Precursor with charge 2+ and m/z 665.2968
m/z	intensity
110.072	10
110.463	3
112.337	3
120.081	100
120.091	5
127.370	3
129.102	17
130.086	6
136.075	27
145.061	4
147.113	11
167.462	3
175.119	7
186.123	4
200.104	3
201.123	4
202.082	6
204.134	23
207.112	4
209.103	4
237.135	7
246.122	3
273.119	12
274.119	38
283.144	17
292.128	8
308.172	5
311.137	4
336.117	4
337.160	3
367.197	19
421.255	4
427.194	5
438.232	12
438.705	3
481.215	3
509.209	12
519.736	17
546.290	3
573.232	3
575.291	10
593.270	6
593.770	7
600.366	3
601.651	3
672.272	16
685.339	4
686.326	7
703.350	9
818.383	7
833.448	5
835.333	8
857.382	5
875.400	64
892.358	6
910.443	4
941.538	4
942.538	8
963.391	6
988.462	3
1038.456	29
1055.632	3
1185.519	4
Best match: GSFYGDQHAYGK - very strong
Modifications: none; Calculated monoisotopic mass: 1328.5786 Da; Matched intensity: 74%; Bonds covered: 10 of 11; Precursor neutral mass: 1328.579 Da; Stretches of unproven order: G1-S2
Assignments:
y1+ 147.113
y2+ 204.134
y3+ 367.197
y4+ 438.232
y5+ 575.291
y6+ 703.350
y7+ 818.383
y8+ 875.400
y9+ 1038.456
y9++ 519.736
y10++ 593.270
b2+ 145.061
b3+ 292.128
b8+ 892.358
b9+ 963.391
y1-H2O+ 129.102
y1-NH3+ 130.086
y2-H2O+ 186.123
y6-NH3+ 686.326
y8-H2O+ 857.382
b3-H2O+ 274.119
int. HA 209.103
int. FY-CO 283.144
int. FY 311.137
int. YGD 336.117
int. QHA 337.160
imm(H) 110.072
imm(F) 120.081
imm(Y) 136.075
y10++ isotope 593.770

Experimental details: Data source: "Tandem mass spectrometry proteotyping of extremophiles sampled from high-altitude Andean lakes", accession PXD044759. Conditions of this sample: organism: unclassified Chromatiaceae bacterium; strain: isolate SS13; material: cells. The digestion used trypsin. MS used: Q Exactive HF.